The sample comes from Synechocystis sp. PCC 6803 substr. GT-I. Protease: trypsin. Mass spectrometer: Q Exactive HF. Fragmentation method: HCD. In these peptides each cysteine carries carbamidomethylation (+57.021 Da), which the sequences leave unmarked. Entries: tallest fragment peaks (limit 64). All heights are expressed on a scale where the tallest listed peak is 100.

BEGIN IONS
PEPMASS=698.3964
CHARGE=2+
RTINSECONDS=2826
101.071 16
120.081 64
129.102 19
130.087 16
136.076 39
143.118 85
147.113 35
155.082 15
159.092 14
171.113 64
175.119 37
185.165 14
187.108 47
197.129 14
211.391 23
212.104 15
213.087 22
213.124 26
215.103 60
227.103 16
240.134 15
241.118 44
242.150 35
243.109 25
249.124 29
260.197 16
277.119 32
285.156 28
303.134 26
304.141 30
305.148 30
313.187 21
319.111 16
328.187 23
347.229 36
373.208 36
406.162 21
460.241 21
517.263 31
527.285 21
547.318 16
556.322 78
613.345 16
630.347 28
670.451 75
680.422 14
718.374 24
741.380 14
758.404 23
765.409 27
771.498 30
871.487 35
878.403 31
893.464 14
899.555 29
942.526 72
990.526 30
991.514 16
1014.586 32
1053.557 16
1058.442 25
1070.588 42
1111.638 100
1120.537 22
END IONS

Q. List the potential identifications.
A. GLNPDQTPLLSIK
Confidence: 99%

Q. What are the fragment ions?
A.
  147.113 y1
  260.197 y2
  347.229 y3
  670.451 y6
  771.498 y7
  899.555 y8
  1014.586 y9
  1111.638 y10
  556.322 y10++
  613.345 y11++
  171.113 b2
  285.156 b3
  129.102 y1-H2O
  130.087 y1-NH3
  547.318 y10-H2O++
  143.118 a2
  101.071 immonium Q

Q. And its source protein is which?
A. Regulatory protein for beta-lactamase (sll1005, P73023), residues 131 to 143.

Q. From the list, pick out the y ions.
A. y1, y2, y3, y6, y7, y8, y9, y10 and y11.

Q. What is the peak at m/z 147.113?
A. For m/z 147.113, the assignment is y1: the last residue (K), charge 1+.

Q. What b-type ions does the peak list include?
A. b2 and b3.